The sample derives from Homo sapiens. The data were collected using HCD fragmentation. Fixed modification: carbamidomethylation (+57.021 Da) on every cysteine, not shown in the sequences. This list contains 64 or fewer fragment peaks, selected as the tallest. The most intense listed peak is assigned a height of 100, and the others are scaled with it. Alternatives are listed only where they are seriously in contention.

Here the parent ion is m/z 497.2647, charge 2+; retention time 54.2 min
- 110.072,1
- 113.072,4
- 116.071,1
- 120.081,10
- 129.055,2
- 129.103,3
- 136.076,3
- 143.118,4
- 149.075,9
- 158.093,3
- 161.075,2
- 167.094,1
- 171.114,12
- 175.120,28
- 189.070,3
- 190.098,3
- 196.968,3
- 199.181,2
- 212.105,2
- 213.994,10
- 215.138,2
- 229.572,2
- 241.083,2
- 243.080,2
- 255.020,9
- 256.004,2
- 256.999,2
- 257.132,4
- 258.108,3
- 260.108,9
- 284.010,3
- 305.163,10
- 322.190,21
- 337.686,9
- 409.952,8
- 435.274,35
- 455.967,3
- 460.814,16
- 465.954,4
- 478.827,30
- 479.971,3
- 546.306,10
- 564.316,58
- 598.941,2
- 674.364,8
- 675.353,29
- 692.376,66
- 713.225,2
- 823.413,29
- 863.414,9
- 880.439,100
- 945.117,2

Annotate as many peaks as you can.
immonium F (120.081), a2 (143.118), y1-17 (158.093), int(GM-28) (161.075), b2 (171.114), y1 (175.120), int(GM) (189.070), int(QE) (258.108), int(MQ) (260.108), y2-17 (305.163), y2 (322.190), y5-18(2+) (337.686), y3 (435.274), y4-18 (546.306), y4 (564.316), y5-18 (674.364), y5-17 (675.353), y5 (692.376), y6 (823.413), y7-17 (863.414), y7 (880.439)

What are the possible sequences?
LGMQELFR
Match probability: 99%
Could also be: -

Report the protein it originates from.
THO complex subunit 3 (THOC3, Q96J01), residues 36 to 43.